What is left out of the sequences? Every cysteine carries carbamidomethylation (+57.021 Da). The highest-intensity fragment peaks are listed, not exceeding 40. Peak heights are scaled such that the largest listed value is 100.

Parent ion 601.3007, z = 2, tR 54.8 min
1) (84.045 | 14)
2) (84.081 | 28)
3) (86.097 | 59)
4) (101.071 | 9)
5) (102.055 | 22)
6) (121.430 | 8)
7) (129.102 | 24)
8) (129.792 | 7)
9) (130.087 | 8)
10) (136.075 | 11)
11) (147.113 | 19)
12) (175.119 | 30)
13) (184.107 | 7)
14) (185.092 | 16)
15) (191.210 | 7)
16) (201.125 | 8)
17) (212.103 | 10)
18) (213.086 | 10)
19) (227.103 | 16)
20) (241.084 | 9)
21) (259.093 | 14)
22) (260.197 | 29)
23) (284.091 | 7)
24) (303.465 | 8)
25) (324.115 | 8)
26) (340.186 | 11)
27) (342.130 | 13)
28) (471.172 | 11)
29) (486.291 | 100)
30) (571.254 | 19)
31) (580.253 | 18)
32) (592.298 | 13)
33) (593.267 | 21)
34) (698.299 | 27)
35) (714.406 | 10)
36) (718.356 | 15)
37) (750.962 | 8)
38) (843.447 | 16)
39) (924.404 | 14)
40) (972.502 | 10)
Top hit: QTEELDPEIK
Certainty: near certain, 99%
Next best: none
Calculated mass: 1200.5874 Da; Bond coverage: 6 of 9; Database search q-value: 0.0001; Source protein: Phosphoglucomutase (BATR1942_02255, A0ABN3Z9K5); Organism: Bacillus atrophaeus
Annotated peaks: y(4) 486.291, immonium L/I 86.097, y(2) 260.197, immonium K-NH3 84.081, b(6)-H2O 698.299, y(1)-H2O 129.102, immonium E 102.055, y(1) 147.113, y(7) 843.447, internal-PE 227.103, b(8)-H2O 924.404, immonium E-H2O 84.045, internal-EE 259.093, b(3)-NH3 342.130, prec-H2O²⁺ 592.298, internal-PEI 340.186, b(4)-NH3 471.172, b(2)-H2O 212.103, b(2)-NH3 213.086, y(8) 972.502, y(6) 714.406, a(1) 101.071, internal-EE-H2O 241.084, y(1)-NH3 130.087

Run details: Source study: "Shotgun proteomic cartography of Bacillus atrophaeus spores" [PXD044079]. Sample source (organism): Bacillus atrophaeus ATCC 9372. Experimental condition: strain: ATCC 9372; material: spores; extract: SDS-PAGE single band, trypsin digest. Proteins were cut into peptides with trypsin. Mass spectrometer used: Q Exactive HF.